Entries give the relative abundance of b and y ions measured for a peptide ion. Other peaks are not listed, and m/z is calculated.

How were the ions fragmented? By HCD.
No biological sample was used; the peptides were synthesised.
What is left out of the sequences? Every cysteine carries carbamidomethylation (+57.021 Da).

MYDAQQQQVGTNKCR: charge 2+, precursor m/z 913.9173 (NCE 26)
175.119(0.12) = y1
295.111(0.07) = b2
335.150(0.23) = y2
410.138(0.26) = b3
463.245(0.08) = y3
481.175(0.15) = b4
577.287(0.18) = y4
609.234(0.16) = b5
673.833(0.20) = y11++
678.335(0.15) = y5
709.352(1.00) = y12++
735.357(0.98) = y6
737.292(0.13) = b6
766.865(0.47) = y13++
834.425(0.52) = y7
848.397(0.15) = y14++
865.351(0.15) = b7
962.484(0.44) = y8
993.409(0.08) = b8
1090.542(0.49) = y9
1092.478(0.23) = b9
1218.601(0.35) = y10
1346.659(0.05) = y11

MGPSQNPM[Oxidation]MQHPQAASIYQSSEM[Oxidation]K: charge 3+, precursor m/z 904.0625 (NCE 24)
147.113(0.04) = y1
286.122(0.08) = b3
294.148(0.07) = y2
373.154(0.07) = b4
501.213(0.17) = b5
597.255(0.09) = y5
615.255(0.20) = b6
628.254(0.05) = b11++
728.343(0.22) = y13++
888.377(0.08) = y7
1048.466(1.00) = y18++
1088.493(0.08) = y9
1105.487(0.49) = y19++
1159.530(0.05) = y10
1169.517(0.08) = y20++
1213.033(0.11) = y21++
1230.567(0.07) = y11
1255.502(0.09) = b11
1455.678(0.08) = y13

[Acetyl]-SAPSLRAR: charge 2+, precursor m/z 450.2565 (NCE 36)
175.119(0.47) = y1
246.156(0.17) = y2
258.174(0.04) = y4++
298.140(0.04) = b3
301.690(0.02) = y5++
350.217(1.00) = y6++
385.172(0.04) = b4
385.735(0.33) = y7++
402.257(0.04) = y3
515.341(0.06) = y4
602.373(0.11) = y5
654.357(0.13) = b6
699.426(0.29) = y6
725.394(0.06) = b7
770.463(0.02) = y7

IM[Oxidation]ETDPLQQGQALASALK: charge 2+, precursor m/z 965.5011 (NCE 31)
147.113(0.10) = y1
260.197(0.12) = y2
261.127(0.60) = b2
331.234(0.11) = y3
390.169(0.27) = b3
418.266(0.27) = y4
489.303(0.29) = y5
491.217(0.11) = b4
557.814(0.02) = y11++
602.387(0.17) = y6
606.244(0.33) = b5
662.883(0.21) = y13++
673.424(0.18) = y7
703.297(0.04) = b6
720.396(0.02) = y14++
801.483(0.06) = y8
816.381(0.10) = b7
858.504(0.50) = y9
908.959(0.02) = y17++
944.439(0.07) = b8
986.563(0.35) = y10
1072.498(0.03) = b9
1114.621(0.24) = y11
1227.706(0.08) = y12
1324.758(1.00) = y13
1328.615(0.02) = b12
1439.785(0.19) = y14
1540.833(0.11) = y15
1669.875(0.13) = y16

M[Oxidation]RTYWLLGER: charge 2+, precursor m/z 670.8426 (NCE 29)
175.119(1.00) = y1
474.267(0.12) = y4
773.430(0.12) = y6
867.418(0.12) = b6
936.494(0.12) = y7
980.502(0.12) = b7
1037.542(0.62) = y8
1166.566(0.38) = b9

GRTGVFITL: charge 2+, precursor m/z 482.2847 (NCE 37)
132.102(0.24) = y1
214.130(0.03) = b2
233.150(0.40) = y2
309.672(0.01) = b6++
315.178(0.01) = b3
372.199(0.03) = b4
416.737(0.02) = b8++
471.267(0.27) = b5
618.336(1.00) = b6
731.420(0.25) = b7
832.468(0.05) = b8

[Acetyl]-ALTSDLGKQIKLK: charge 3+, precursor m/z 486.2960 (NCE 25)
147.113(0.01) = y1
227.139(0.08) = b2
260.197(0.02) = y2
328.187(0.02) = b3
407.779(0.01) = y7++
464.321(0.06) = y8++
521.835(0.04) = y9++
565.351(0.39) = y10++
615.874(1.00) = y11++
629.434(0.01) = y5
672.417(0.39) = y12++
814.551(0.02) = y7